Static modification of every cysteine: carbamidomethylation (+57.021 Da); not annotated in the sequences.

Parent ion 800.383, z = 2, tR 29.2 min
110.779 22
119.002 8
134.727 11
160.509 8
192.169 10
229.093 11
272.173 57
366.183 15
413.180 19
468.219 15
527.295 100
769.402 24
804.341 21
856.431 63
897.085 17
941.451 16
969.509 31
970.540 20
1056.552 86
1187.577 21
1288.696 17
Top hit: SPNNMSLSNQPGTPR (prob. 0.99)
Modified residues: none | Elemental formula: C64H106N22O24S | Theoretical neutral mass: 1598.7471 Da | Bond coverage: 7 of 14 | Protein's organism: Homo sapiens | Order not shown by the fragments: S1-N4, N9-Q10, P11-T13, P14-R15
Peak annotations:
ion	m/z
internal NN	229.093
y2	272.173
b4	413.180
y5	527.295
y7	769.402
y8	856.431
y9	969.509
y10	1056.552
y11	1187.577

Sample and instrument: Material from Homo sapiens was analysed. Fragmentation by HCD.